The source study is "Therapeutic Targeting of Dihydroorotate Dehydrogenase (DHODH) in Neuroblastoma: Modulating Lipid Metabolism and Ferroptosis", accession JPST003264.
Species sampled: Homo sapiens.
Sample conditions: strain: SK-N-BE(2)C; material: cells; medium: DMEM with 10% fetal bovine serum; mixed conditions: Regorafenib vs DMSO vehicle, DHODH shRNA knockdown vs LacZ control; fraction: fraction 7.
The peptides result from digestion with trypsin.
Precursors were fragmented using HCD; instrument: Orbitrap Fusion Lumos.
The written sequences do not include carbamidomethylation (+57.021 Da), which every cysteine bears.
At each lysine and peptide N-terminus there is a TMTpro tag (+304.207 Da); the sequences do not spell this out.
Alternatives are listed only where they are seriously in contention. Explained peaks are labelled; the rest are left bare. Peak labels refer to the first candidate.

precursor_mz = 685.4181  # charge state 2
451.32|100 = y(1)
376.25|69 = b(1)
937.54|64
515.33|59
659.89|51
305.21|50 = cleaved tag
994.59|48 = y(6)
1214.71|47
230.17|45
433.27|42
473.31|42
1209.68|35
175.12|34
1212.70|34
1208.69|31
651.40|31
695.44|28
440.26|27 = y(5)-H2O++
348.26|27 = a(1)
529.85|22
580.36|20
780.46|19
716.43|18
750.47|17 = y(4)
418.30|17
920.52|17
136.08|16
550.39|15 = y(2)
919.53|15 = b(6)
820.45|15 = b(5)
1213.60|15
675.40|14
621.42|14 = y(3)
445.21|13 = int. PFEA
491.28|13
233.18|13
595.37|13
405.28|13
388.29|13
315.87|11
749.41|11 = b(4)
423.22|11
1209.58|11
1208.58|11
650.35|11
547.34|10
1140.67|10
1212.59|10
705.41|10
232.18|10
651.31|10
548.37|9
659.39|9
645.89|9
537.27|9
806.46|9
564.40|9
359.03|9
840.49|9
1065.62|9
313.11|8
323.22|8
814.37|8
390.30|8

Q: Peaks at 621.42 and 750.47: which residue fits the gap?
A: For a gap of 129.05, the match is glutamate (E), with residue mass 129.04.

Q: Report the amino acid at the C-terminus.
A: Lysine [K].

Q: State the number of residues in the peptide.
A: The peptide is 7 residues long.

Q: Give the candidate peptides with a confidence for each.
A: APFEAVK
Confidence: almost certain, 99%

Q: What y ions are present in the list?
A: y1, y2, y3, y4 and y6.